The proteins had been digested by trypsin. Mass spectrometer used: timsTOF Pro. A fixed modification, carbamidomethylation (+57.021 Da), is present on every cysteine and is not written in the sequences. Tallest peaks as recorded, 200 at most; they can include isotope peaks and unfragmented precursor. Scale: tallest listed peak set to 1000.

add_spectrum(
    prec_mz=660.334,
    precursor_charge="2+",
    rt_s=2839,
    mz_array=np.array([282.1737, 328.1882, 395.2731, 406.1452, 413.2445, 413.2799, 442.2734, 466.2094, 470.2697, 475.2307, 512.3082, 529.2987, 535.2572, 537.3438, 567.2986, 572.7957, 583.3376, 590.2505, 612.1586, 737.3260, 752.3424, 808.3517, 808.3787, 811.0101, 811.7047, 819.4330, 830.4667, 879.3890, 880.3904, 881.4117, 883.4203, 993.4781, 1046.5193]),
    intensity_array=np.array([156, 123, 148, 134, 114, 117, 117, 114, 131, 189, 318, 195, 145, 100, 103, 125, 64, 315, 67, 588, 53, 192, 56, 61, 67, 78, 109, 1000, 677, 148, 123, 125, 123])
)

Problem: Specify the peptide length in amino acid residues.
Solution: 13 amino acid residues.

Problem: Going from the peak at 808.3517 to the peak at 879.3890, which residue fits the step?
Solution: Difference 71.0373, in line with alanine (A) (residue mass 71.0371).

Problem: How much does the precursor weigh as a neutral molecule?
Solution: Evaluating 2 × (m/z − 1.00728) gives 1318.653 Da.

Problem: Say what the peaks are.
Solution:
475.2307,y5
590.2505,y6
737.3260,y7
808.3517,y8
879.3890,y9
328.1882,b3
512.3082,b5
583.3376,b6
880.3904,y9 13C

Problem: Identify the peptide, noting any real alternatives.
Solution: VDLLAAFDDGGAR (firm)

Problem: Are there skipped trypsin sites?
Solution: No site was missed.

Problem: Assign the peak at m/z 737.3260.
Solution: Ion: y7. m/z: 737.3260. Corresponds to the last 7 residues (FDDGGAR), charge 1+.